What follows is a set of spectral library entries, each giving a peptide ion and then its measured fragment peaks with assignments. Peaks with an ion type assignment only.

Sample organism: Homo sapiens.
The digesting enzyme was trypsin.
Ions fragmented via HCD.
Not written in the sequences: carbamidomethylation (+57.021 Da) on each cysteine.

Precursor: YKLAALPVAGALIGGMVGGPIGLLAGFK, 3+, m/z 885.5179
1. 104.053,6.8 imm M
2. 120.081,5.7 imm F
3. 129.102,14.2 y(1)-H2O
4. 136.076,9.5 imm Y
5. 147.112,5.1 y(1)
6. 169.134,6.7 int(PV-CO)
7. 185.129,3.3 int(LA)
8. 197.128,6.3 int(PV)
9. 228.134,3.7 int(VAG)
10. 246.091,4.3 int(GGM)
11. 256.165,5.2 int(LAA)
12. 268.165,7.4 y(5)²⁺
13. 292.163,4.1 b(2)
14. 325.185,4.4 int(PVAG)
15. 351.203,8.2 y(3)
16. 384.260,5.8 int(KLAA)
17. 396.222,7.5 int(PVAGA)
18. 422.240,11.1 y(4)
19. 458.290,6.8 y(9)²⁺
20. 492.796,4.6 b(10)²⁺
21. 509.308,15.3 int(PVAGAL)
22. 528.316,7.8 b(11)²⁺
23. 535.323,9.2 y(5)
24. 547.325,8.3 b(5)
25. 564.843,4.1 y(12)²⁺
26. 584.860,4.7 b(12)²⁺
27. 648.409,3.7 y(6)
28. 660.407,20.9 b(6)
29. 698.422,9.4 b(15)²⁺
30. 705.429,18.5 y(7)
31. 856.531,4.9 b(8)
32. 915.567,24.0 y(9)
33. 927.564,4.2 b(9)
34. 972.587,31.2 y(10)
35. 984.584,4.3 b(10)
36. 1029.609,100.0 y(11)
37. 1055.628,15.0 b(11)
38. 1128.678,31.6 y(12)
39. 1168.709,18.5 b(12)
40. 1281.795,5.5 b(13)
41. 1316.737,11.7 y(14)
42. 1373.759,31.1 y(15)
43. 1395.831,6.7 b(15)
44. 1396.840,7.1 b(15) isotope
45. 1486.848,6.9 y(16)
46. 1526.864,3.8 b(16)
Confidence: near certain, 99%

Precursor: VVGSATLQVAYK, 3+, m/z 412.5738
1. 129.103,44.1 y(1)-H2O
2. 130.087,34.2 y(1)-NH3
3. 136.077,73.9 imm Y
4. 145.062,11.3 int(GS)
5. 147.114,65.6 y(1)
6. 155.083,4.4 int(AT-H2O)
7. 157.098,4.6 int(VG)
8. 171.114,5.0 int(VA)
9. 171.151,92.1 a(2)
10. 173.094,4.3 int(AT)
11. 198.089,22.9 int(GSA-H2O)
12. 199.146,43.1 b(2)
13. 200.140,12.5 int(QV-CO)
14. 216.099,5.8 int(GSA)
15. 228.136,13.1 int(QV)
16. 242.151,25.5 int(LQ)
17. 256.167,4.4 b(3)
18. 292.167,13.0 y(2)-H2O
19. 299.174,22.4 int(QVA)
20. 310.179,100.0 y(2)
21. 315.168,7.0 int(VGSA)
22. 317.146,4.6 int(GSAT)
23. 325.189,5.6 b(4)-H2O
24. 343.200,19.2 b(4)
25. 381.216,80.9 y(3)
26. 396.228,7.0 b(5)-H2O
27. 414.237,11.6 b(5)
28. 462.241,4.9 int(QVAY)
29. 480.285,99.3 y(4)
30. 497.275,28.7 b(6)-H2O
31. 515.287,6.2 b(6)
32. 591.319,73.5 y(5)-NH3
33. 608.346,52.0 y(5)
34. 721.429,36.9 y(6)
35. 822.477,16.1 y(7)
36. 962.538,4.3 y(9)-H2O
Confidence: near certain, 99%

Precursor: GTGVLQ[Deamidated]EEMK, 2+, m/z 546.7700
1. 129.102,12.8 y(1)-H2O
2. 131.082,13.3 a(2)
3. 141.066,1.7 b(2)-H2O
4. 147.113,6.3 y(1)
5. 157.098,5.0 int(GV)
6. 159.076,14.4 b(2)
7. 198.088,13.2 b(3)-H2O
8. 216.099,5.5 b(3)
9. 278.154,9.1 y(2)
10. 287.171,30.7 a(4)
11. 297.156,2.0 b(4)-H2O
12. 315.167,24.0 b(4)
13. 389.686,7.8 y(6)²⁺
14. 400.256,3.2 a(5)
15. 407.195,2.6 y(3)
16. 410.241,2.2 b(5)-H2O
17. 428.250,2.7 b(5)
18. 467.731,2.8 y(8)²⁺
19. 536.237,11.8 y(4)
20. 537.761,39.0 precursor-H2O²⁺
21. 557.291,1.5 b(6)
22. 647.274,2.3 y(5)-H2O
23. 665.281,38.3 y(5)
24. 778.365,100.0 y(6)
25. 877.437,8.0 y(7)
26. 934.456,45.4 y(8)
Confidence: very likely, 90%

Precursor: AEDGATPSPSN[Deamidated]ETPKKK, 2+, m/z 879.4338
1. 129.102,7.6 y(1)-H2O
2. 147.113,7.0 y(1)
3. 173.056,3.7 int(DG)
4. 173.092,11.2 a(2)
5. 185.092,4.0 int(PS)
6. 199.108,4.0 int(TP)
7. 201.087,12.2 b(2)
8. 226.155,6.6 int(PK)
9. 230.114,4.1 int(GAT)
10. 244.093,12.1 int(DGA)
11. 275.207,8.4 y(2)
12. 316.113,5.1 b(3)
13. 345.140,10.4 a(4)
14. 354.250,4.8 int(PKK)
15. 355.125,7.8 b(4)-H2O
16. 373.135,7.7 b(4)
17. 416.177,8.5 a(5)
18. 426.161,4.2 b(5)-H2O
19. 444.171,10.2 b(5)
20. 484.205,3.6 int(PSPSN[Deamidated])
21. 500.355,21.1 y(4)
22. 515.282,7.8 y(9)²⁺
23. 517.225,5.4 a(6)
24. 527.209,11.4 b(6)-H2O
25. 545.220,11.8 b(6)
26. 601.404,7.1 y(5)
27. 607.326,11.2 y(11)²⁺
28. 657.848,7.1 y(12)²⁺
29. 658.349,7.7 y(12)²⁺ isotope
30. 730.445,8.3 y(6)
31. 870.422,6.0 precursor-H2O²⁺
32. 1029.557,25.5 y(9)
33. 1116.589,9.0 y(10)
34. 1195.630,11.9 y(11)-H2O
35. 1213.642,100.0 y(11)
36. 1314.689,12.8 y(12)
37. 1557.774,5.0 y(15)
Confidence: near certain, 99%

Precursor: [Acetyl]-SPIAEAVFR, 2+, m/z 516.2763
1. 102.054,4.8 a(1)
2. 120.080,13.5 imm F
3. 175.117,6.4 y(1)
4. 183.147,11.7 int(PI-CO)
5. 199.106,14.3 a(2)
6. 209.090,41.2 b(2)-H2O
7. 211.142,5.4 int(PI)
8. 227.101,10.6 b(2)
9. 305.158,3.7 y(2)-NH3
10. 322.171,9.2 b(3)-H2O
11. 340.179,2.7 b(3)
12. 393.210,5.2 b(4)-H2O
13. 411.217,2.3 b(4)
14. 421.249,3.6 y(3)
15. 451.754,23.5 y(8)²⁺
16. 492.288,20.3 y(4)
17. 621.328,35.3 y(5)
18. 692.364,100.0 y(6)
19. 805.447,82.9 y(7)
20. 902.501,11.3 y(8)
Confidence: near certain, 99%